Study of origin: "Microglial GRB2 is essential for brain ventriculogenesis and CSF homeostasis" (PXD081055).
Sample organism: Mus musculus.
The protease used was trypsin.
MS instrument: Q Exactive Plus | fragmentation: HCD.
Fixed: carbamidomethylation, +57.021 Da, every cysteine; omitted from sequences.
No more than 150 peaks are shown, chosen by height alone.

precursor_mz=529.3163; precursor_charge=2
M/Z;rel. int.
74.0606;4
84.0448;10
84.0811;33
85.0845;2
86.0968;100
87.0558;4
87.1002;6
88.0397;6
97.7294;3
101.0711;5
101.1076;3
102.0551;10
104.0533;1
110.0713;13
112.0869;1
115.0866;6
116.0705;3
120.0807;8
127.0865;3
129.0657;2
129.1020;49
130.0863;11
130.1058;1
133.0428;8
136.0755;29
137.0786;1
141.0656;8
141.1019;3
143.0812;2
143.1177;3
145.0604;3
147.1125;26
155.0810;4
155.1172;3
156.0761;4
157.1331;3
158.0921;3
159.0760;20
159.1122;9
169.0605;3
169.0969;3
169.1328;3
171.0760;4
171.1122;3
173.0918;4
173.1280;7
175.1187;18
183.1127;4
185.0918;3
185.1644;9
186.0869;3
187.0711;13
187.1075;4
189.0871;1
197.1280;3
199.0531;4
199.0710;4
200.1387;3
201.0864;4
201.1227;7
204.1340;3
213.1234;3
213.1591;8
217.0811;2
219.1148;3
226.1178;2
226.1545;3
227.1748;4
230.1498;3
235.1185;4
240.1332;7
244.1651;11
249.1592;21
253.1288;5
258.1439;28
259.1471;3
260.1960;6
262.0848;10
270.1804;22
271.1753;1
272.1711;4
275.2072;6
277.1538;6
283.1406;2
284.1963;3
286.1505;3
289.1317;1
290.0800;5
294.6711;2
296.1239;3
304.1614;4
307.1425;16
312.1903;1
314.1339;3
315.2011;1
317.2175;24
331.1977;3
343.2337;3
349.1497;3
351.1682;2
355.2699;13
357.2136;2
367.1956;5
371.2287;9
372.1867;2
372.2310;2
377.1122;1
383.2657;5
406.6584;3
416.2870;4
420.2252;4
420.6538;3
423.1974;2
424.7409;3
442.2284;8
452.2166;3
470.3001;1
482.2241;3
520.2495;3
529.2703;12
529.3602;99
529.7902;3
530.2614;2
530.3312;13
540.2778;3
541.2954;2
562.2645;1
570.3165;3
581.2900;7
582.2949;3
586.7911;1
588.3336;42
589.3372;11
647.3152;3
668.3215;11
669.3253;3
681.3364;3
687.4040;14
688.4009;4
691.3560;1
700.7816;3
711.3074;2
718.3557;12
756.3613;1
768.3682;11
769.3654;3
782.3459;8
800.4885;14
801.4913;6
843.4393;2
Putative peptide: SGILVPSEKK
Match probability: 99%
PTMs: none
Chemical formula: C47H84N12O15
Calculated mass: 1056.6179 Da
Precursor mass error: +0.1 ppm
Share of listed intensity explained: 38%
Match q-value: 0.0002
Source protein: Microtubule-associated protein 2 (Map2, P20357)
Location: 1635-1644
Species: Mus musculus
Measured neutral mass: 1056.618 Da
Peak annotations:
84.0448	imm(E-H2O)
84.0811	imm(K-NH3)
85.0845	imm(K-NH3) isotope
86.0968	imm(L/I)
87.1002	imm(L/I) isotope
101.1076	imm(K)
102.0551	imm(E)
129.1020	y1-H2O
130.0863	y1-NH3
130.1058	y1-H2O isotope
145.0604	b2
147.1125	y1
230.1498	a3
240.1332	b3-H2O
258.1439	b3
259.1471	b3 isotope
275.2072	y2
284.1963	GIL internal
294.6711	y5++
296.1239	PSE-H2O internal
314.1339	PSE internal
343.2337	a4
371.2287	b4
372.2310	b4 isotope
383.2657	GILV internal
442.2284	PSEK internal
470.3001	b5
588.3336	y5
589.3372	y5 isotope
687.4040	y6
688.4009	y6 isotope
800.4885	y7
801.4913	y7 isotope